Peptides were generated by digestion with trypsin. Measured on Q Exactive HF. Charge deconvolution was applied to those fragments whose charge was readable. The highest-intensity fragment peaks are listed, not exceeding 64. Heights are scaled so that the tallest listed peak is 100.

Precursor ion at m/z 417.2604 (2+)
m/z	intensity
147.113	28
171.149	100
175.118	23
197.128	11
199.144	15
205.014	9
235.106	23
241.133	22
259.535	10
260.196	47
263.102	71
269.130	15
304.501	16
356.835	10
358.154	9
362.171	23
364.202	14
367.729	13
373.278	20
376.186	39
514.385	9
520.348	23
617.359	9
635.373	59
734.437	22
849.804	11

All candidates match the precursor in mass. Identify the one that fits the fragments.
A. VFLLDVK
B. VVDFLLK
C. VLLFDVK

The answer is VVDFLLK, option B.

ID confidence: very high
Peak identities: {"171.149": "a2", "263.102": "int. DF", "635.373": "y5", "260.196": "y2", "376.186": "int. DFL", "147.113": "y1", "520.348": "y4", "362.171": "int. VDF", "235.106": "int. DF-CO", "734.437": "y6", "373.278": "y3", "199.144": "b2", "367.729": "y6²⁺", "617.359": "y5-H2O"}